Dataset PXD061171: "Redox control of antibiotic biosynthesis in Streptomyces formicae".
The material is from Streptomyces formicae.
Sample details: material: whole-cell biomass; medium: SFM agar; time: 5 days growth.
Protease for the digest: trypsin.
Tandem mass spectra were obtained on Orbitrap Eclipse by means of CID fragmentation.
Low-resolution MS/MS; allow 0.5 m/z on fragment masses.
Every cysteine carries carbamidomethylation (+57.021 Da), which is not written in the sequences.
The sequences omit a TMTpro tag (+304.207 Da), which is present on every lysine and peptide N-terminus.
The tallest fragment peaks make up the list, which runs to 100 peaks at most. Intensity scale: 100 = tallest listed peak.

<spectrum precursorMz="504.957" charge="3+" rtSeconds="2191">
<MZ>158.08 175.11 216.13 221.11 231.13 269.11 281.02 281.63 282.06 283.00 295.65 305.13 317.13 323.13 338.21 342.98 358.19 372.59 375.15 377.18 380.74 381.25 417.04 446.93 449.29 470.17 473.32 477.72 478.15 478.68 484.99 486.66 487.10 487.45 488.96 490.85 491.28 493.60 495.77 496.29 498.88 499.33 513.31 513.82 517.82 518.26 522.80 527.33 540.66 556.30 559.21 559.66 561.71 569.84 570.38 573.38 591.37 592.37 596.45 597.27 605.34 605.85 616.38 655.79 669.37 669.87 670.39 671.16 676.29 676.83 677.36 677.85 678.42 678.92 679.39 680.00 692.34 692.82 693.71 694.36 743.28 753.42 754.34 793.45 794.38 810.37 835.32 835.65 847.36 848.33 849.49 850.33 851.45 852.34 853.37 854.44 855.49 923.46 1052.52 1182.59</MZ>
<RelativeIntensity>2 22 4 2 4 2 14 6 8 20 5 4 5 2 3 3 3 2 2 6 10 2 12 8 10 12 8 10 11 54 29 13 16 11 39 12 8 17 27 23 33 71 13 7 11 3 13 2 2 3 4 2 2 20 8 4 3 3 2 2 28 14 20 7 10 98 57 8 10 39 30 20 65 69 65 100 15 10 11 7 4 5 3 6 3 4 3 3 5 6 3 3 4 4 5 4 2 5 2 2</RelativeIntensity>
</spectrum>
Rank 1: REIGHGALAER
Posterior probability: 0.99
Competing matches: none found
Formula: C58[13C]7H110N20[15N]2O19
Theoretical neutral mass: 1511.8493 Da
Backbone bonds with an ion: 10 of 10
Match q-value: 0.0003
Species: Streptomyces formicae
Measured neutral mass: 1511.849 Da
Order not shown by the fragments: none
Interpreted peaks: 669.87 -> b10++, 499.33 -> prec-H2O+++, 605.34 -> b9++, 175.11 -> y1, 569.84 -> b8++, 616.38 -> y6, 513.31 -> b7++, 478.15 -> b6++, 517.82 -> y10-H2O++, 449.29 -> b5++, 380.74 -> b4++, 377.18 -> y7++, 753.42 -> y7, 923.46 -> y9, 573.38 -> b2-NH3, 559.21 -> y5, 810.37 -> y8, 754.34 -> y7 isotope, 358.19 -> y3-NH3, 158.08 -> y1-NH3, 375.15 -> y3, 1052.52 -> y10